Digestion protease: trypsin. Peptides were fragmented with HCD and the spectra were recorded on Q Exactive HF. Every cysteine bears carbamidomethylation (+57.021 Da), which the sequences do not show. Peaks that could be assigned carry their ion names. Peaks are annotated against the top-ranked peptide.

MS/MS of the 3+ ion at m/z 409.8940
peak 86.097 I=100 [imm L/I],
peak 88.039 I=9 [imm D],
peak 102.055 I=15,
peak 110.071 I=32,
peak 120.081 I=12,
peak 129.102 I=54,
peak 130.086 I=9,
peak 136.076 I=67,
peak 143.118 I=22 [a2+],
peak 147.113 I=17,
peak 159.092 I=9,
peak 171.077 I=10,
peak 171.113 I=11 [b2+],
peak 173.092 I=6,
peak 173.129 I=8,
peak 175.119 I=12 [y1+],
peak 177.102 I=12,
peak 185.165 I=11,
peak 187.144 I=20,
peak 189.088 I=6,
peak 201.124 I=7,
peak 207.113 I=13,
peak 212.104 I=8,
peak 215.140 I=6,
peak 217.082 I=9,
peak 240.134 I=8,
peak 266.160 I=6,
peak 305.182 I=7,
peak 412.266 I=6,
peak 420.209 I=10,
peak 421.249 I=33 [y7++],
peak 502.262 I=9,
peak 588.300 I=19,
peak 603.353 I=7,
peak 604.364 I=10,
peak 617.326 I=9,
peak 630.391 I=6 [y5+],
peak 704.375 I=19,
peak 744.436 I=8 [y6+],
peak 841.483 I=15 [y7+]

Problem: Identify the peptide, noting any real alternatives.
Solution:
1) VATDPNLDVKR, 99%

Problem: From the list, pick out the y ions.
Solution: y1, y5, y6 and y7.

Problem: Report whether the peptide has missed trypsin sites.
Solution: missed=1; after K10.